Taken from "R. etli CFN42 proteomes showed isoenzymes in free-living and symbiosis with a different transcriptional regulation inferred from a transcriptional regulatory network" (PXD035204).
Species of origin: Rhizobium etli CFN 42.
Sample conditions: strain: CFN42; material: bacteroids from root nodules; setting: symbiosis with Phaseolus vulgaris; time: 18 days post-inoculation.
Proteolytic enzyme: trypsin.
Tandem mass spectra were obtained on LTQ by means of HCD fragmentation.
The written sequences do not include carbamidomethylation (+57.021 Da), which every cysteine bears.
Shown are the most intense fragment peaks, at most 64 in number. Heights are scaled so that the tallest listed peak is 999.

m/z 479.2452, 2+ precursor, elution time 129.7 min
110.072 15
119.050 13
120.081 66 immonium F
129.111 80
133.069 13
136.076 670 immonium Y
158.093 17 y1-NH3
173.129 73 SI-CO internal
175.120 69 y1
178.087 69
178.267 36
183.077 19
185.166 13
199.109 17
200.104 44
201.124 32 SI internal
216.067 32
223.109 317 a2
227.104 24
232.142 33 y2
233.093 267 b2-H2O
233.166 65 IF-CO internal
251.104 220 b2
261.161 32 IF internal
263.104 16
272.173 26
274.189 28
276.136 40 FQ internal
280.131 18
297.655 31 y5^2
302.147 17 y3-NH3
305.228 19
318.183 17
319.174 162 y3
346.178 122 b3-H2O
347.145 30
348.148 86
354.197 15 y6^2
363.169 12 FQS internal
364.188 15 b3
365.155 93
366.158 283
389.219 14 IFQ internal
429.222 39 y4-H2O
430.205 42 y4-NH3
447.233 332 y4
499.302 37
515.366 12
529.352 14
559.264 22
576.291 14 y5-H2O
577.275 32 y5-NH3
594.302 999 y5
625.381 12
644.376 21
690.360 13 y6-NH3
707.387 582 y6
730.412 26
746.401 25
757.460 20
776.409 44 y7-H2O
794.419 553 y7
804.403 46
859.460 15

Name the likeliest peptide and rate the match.
1. YSIFQSGR (0.99)